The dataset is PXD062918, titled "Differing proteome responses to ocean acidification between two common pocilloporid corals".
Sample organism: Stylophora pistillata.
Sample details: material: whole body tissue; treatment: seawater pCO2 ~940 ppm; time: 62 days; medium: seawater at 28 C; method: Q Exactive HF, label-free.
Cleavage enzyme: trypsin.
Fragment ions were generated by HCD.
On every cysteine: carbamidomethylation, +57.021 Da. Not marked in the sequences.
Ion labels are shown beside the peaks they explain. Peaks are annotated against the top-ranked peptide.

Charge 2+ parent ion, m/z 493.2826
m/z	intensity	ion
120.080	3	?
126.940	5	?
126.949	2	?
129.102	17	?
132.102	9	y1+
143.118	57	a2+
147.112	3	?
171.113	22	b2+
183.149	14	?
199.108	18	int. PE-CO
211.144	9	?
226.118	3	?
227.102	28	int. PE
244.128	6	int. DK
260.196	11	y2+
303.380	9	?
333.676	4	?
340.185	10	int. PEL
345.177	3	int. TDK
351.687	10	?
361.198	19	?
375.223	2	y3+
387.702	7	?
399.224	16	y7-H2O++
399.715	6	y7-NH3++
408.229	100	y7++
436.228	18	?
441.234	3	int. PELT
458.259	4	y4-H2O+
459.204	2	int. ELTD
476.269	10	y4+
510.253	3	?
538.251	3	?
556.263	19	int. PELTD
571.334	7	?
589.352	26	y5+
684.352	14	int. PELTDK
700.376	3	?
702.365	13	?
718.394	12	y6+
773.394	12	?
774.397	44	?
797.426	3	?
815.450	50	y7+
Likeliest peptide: AVPELTDKI
Estimated confidence: 0.99
Mods: none | Chemical formula: C44H76N10O15 | Mass error: +1.5 ppm | Share of listed intensity explained: 67% | Bond coverage: 7 of 8 | Protein match: Electron transfer flavoprotein subunit alpha (ETFA, A0A2B4SKI5) | Residues: 330-338 | Species: Stylophora pistillata | Observed mass: 984.551 Da